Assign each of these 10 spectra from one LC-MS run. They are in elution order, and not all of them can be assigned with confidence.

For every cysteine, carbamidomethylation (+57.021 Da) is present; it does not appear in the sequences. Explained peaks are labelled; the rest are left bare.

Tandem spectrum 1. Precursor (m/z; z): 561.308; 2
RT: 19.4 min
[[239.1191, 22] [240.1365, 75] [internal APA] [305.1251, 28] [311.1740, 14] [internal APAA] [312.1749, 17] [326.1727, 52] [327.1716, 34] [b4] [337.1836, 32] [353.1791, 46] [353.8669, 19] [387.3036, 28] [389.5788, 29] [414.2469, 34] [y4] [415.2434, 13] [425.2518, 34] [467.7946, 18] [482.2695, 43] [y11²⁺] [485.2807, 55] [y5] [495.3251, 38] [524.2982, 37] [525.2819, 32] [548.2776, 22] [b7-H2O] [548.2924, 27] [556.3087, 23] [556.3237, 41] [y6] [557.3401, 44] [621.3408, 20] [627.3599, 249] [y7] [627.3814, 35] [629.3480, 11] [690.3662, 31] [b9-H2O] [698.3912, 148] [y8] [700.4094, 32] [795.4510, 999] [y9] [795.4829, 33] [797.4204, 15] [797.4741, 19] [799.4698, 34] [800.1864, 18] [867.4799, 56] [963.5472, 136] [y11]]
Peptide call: SAPAPAAAAAAPR (confidence 99%)

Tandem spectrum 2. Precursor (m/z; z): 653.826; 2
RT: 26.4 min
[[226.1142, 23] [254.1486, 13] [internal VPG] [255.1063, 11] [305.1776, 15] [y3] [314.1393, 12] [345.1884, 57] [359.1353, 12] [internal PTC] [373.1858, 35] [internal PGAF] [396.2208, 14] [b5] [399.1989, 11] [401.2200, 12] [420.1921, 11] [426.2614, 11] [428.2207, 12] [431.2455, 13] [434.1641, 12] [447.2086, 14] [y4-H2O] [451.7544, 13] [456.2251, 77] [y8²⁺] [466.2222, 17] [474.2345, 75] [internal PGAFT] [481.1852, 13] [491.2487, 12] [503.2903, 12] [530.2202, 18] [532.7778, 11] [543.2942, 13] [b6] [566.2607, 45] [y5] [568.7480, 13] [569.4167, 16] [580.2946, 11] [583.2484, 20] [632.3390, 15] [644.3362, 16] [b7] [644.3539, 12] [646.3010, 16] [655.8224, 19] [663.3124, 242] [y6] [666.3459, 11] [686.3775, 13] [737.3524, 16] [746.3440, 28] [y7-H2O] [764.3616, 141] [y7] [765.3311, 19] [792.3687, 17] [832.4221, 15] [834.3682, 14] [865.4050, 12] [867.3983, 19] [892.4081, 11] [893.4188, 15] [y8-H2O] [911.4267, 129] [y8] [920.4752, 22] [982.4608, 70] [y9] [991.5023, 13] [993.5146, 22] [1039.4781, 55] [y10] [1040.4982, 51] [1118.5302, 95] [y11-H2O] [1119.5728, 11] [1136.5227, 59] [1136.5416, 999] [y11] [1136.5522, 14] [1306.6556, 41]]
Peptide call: AVPGAFTPTCSAK (confidence 99%)

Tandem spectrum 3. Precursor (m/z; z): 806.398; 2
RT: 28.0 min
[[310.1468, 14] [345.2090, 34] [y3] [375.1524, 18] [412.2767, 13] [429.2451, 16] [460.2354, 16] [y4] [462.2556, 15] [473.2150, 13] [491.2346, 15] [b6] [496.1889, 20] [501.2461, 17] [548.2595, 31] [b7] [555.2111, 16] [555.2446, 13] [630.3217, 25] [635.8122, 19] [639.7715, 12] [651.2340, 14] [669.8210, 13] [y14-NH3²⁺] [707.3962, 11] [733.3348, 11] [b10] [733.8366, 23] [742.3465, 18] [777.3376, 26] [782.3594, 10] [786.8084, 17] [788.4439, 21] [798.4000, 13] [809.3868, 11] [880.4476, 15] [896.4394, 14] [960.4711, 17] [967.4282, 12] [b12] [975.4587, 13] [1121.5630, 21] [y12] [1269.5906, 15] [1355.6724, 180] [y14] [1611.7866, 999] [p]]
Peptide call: GGAAPHGGGAFSGKDPTK (confidence 90%)

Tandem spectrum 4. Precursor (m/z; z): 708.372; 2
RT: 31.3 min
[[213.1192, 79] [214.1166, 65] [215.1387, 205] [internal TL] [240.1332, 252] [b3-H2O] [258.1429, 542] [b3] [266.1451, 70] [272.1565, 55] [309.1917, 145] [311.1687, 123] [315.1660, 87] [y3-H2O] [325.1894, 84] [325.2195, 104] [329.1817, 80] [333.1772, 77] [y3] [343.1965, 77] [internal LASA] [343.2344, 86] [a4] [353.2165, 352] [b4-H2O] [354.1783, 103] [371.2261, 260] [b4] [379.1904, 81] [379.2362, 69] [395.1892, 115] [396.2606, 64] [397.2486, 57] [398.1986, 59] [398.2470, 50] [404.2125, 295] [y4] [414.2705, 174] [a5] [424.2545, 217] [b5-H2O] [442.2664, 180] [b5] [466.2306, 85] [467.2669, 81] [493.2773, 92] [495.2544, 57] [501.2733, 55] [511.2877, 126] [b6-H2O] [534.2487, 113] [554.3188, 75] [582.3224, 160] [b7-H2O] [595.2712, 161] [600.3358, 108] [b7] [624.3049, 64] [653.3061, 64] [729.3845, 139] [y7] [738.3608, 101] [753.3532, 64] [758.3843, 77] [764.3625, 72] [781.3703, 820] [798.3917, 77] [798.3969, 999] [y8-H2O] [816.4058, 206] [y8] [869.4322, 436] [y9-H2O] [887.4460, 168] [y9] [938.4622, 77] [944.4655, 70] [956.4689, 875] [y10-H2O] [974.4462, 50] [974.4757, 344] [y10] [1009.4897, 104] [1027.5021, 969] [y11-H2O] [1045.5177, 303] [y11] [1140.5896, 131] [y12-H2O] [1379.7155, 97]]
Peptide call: GVTLASAST[-18.0106]LEAEGK (confidence 60%); or GVTLASASTLE[-18.0106]AEGK (confidence 25%)
Too few site-determining ions to place the modification firmly.

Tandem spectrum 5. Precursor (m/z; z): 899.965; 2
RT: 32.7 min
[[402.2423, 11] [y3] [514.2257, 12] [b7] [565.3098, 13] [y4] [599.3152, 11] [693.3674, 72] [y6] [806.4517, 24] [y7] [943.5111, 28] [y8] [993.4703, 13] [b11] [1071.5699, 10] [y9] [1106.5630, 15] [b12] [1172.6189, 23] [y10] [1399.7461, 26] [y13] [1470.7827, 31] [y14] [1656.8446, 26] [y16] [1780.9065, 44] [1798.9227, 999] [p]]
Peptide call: AAGEAGGITQHIGAYQVR (confidence 99%)

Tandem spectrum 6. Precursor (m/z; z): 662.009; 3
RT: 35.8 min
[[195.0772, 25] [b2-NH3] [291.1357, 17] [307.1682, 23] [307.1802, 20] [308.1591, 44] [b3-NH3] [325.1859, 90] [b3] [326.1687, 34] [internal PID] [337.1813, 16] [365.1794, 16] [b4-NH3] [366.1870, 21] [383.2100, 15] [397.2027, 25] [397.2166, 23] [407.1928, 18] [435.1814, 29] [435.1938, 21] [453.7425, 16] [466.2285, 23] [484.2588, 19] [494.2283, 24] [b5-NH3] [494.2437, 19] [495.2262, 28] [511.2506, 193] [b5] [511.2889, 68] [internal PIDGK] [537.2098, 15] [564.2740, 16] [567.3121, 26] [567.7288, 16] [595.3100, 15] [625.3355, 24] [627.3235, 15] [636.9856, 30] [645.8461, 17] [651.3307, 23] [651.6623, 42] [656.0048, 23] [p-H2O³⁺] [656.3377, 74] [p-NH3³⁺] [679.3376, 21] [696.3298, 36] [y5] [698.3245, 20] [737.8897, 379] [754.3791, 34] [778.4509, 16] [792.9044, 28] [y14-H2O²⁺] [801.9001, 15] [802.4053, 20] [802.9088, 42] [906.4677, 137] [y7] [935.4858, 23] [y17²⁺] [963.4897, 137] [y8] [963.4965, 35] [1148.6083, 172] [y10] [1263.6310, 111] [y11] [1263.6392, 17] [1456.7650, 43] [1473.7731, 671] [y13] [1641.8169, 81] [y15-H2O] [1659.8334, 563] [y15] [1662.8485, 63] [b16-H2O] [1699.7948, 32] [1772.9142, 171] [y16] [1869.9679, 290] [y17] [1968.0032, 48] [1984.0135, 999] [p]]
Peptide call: NPLGEPIDGKGPIQYTER (confidence 99%)

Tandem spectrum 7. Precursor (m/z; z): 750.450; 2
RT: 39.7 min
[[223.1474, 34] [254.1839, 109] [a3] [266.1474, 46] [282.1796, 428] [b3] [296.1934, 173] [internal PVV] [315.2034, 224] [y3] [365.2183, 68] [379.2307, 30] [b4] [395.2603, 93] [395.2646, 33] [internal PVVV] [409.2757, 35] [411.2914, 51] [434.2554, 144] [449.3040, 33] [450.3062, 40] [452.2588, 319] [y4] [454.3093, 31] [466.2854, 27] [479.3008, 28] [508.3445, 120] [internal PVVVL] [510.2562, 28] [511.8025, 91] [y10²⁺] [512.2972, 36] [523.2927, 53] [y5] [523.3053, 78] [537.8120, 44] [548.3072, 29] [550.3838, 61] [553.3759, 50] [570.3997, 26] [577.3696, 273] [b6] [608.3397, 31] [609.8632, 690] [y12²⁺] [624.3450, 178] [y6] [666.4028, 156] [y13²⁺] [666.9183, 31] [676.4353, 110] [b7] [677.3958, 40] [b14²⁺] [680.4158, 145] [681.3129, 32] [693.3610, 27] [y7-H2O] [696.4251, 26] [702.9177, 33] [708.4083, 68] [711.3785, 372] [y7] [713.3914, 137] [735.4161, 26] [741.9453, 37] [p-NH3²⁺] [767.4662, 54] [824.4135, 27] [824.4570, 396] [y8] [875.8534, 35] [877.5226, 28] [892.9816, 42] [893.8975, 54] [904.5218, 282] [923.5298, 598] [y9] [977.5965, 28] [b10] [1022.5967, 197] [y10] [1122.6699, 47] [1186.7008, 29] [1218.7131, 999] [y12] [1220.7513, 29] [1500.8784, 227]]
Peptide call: PAIPVVVLSTAHPAK (confidence 99%)

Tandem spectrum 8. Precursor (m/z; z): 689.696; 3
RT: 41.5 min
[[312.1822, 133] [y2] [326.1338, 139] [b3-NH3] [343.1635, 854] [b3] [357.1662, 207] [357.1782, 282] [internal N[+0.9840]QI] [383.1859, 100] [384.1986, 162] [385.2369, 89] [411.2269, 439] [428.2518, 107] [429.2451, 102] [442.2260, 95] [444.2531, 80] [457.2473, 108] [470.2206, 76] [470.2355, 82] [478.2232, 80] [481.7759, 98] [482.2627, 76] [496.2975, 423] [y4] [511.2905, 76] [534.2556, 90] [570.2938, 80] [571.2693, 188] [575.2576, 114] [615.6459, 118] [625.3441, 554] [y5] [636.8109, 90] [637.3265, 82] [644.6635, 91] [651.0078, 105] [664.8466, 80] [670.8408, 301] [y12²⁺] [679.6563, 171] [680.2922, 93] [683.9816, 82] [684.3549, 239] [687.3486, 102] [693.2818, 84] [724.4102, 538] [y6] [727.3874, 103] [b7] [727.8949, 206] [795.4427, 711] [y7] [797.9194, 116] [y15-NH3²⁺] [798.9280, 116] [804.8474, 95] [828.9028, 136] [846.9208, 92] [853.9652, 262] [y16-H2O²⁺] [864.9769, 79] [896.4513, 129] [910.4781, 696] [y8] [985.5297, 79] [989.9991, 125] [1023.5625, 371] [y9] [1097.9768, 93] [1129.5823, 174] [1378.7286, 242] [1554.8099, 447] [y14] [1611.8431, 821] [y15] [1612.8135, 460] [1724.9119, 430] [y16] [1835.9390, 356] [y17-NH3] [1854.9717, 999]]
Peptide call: VN[+0.9840]QIGTLSETIDAVELAHR (confidence 80%); or VNQ[+0.9840]IGTLSETIDAVELAHR (confidence 15%)
Too few site-determining ions to place the modification firmly.

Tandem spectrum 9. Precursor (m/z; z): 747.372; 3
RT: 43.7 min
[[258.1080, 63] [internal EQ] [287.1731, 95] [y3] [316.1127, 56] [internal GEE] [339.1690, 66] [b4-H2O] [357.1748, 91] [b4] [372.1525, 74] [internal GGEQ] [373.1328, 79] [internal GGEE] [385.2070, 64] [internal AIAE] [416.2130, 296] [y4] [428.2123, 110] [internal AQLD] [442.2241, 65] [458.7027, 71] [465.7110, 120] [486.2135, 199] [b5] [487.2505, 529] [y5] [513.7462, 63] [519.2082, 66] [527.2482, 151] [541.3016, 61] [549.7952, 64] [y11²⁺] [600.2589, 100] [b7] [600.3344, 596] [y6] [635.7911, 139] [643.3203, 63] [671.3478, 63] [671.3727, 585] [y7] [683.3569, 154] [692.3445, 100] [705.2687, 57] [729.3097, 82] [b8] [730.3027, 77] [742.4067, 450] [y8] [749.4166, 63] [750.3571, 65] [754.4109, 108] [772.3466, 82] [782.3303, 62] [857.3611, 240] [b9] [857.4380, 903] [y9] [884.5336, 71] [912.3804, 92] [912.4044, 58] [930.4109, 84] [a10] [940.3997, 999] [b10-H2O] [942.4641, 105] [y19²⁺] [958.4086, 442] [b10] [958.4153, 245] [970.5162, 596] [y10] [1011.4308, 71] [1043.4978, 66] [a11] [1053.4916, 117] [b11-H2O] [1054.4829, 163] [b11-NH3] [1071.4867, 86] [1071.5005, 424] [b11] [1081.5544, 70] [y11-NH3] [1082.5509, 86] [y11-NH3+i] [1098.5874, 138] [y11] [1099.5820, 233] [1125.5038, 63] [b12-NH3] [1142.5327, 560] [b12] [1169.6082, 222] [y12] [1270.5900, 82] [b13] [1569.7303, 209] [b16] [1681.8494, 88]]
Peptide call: LGGEEGGEQTLAQLDAAIAEAS[-18.0106]K (confidence 75%); or LGGEEGGEQTLAQLDAAIAE[-18.0106]ASK (confidence 15%)
Too few site-determining ions to place the modification firmly.

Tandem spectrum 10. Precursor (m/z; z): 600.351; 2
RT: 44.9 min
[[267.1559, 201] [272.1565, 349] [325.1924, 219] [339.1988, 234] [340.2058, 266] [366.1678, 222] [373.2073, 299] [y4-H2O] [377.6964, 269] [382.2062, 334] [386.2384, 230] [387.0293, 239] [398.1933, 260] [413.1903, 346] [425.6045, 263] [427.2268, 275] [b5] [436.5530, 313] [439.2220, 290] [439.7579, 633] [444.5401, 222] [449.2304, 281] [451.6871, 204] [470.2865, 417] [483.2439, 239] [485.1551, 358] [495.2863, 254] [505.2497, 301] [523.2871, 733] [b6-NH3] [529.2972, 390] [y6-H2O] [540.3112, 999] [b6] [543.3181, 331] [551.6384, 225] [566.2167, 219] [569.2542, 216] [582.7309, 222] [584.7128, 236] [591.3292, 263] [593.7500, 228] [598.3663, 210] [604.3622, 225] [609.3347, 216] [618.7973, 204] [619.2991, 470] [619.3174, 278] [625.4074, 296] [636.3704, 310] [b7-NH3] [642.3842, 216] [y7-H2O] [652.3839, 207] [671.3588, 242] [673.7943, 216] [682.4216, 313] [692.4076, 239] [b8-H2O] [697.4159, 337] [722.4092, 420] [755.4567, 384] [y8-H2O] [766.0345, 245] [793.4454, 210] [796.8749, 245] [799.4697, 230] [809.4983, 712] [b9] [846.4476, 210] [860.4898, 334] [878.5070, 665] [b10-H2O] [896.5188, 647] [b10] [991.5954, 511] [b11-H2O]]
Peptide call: LGANAILGVSLAT (confidence 75%)

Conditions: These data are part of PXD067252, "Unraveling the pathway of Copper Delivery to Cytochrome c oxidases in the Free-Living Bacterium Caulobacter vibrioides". Sample source (organism): Caulobacter vibrioides NA1000. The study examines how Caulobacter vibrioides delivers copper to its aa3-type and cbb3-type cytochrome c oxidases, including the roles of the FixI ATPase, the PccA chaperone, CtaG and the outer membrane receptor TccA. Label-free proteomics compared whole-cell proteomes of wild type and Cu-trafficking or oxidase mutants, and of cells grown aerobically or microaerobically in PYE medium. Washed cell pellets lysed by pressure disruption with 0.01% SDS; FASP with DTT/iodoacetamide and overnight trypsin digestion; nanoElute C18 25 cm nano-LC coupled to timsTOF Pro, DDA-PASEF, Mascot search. The sample: strain: NA1000; material: whole cells. Proteolysis: trypsin. Measured on timsTOF Pro.